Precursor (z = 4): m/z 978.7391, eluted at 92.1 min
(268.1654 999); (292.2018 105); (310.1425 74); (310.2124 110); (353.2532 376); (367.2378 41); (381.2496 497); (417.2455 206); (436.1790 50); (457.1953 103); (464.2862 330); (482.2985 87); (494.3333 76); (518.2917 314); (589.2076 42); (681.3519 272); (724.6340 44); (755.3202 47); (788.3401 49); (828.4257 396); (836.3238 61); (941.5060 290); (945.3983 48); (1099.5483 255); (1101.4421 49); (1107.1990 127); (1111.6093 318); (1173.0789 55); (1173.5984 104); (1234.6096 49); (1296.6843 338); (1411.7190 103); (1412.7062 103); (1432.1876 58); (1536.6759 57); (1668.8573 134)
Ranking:
* LPVALTPTEEYESHGAYSGGAIEKDGQGLLFYTGNVK, probability 90%
Elemental formula: C176H267N43O58
Monoisotopic mass: 3910.9265 Da
Bonds covered: 14 of 36
Source protein: Sucrose-6-phosphate hydrolase (BG04_775, A0A0B6AKM6)
Neutral mass: 3910.927 Da
Order taken from the database: L1-P2, T6-H14, G15-I22, E23-K24, G26-Q27, G28-L29, G34-K37
What each peak is: 268.1654 internal-PVA; 381.2496 b4; 828.4257 y7; 353.2532 a4; 1296.6843 y12; 1111.6093 y10; 518.2917 y5; 941.5060 y8; 681.3519 y6; 417.2455 y4; 1668.8573 y15; 310.2124 b3; 292.2018 b3-H2O; 1412.7062 b13-H2O; 457.1953 internal-PTEE; 1411.7190 y13; 482.2985 internal-PVALT; 494.3333 b5; 1173.0789 y23++; 436.1790 internal-YTGN; 1234.6096 y35+++

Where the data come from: Source species: Priestia megaterium NBRC 15308 = ATCC 14581. Sample details: strain: NBRC 15308 (ATCC 14581). Enzymatic digestion was performed using trypsin. The measurements were made on Q Exactive.